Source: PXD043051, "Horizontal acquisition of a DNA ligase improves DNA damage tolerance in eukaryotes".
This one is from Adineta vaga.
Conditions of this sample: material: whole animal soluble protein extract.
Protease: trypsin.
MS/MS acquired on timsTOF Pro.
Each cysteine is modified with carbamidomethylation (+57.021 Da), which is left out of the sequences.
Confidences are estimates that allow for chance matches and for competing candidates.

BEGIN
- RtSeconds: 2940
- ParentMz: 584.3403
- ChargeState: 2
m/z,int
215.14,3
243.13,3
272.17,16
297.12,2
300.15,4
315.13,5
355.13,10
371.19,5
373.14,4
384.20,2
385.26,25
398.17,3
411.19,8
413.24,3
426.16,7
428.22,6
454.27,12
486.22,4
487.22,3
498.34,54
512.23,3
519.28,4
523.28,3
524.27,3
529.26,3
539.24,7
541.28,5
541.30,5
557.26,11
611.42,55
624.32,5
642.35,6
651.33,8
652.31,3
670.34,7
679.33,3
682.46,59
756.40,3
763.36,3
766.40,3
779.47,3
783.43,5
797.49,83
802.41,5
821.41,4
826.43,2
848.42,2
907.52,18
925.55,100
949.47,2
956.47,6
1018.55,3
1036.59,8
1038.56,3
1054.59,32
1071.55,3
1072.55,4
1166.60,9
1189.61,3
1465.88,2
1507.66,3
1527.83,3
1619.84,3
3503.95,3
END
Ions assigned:
272.17 y2+ +PR
385.26 y3+ +I
498.34 y4+ +I
611.42 y5+ +L
682.46 y6+ +A
797.49 y7+ +D
925.55 y8+ +Q
1054.59 y9+ +E
243.13 b2+ +IE
371.19 b3+ +Q
486.22 b4+ +D
557.26 b5+ +A
670.34 b6+ +L
783.43 b7+ +I
454.27 y8-H2O++
1036.59 y9-H2O+
539.24 b5-H2O+
766.40 b7-NH3+
215.14 a2+
529.26 a5+
642.35 a6+
300.15 int DAL
315.13 int QDA
355.13 int EQD-H2O
373.14 int EQD
413.24 int DALI
428.22 int QDAL
Best hit: IEQDALIIPR [very high]
Mods: none | Calculated monoisotopic mass: 1166.6659 Da | Precursor mass error: +0.1 ppm | Explained intensity: 78% | Cleavages seen: 8 of 9 | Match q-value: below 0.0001 | Neutral mass: 1166.666 Da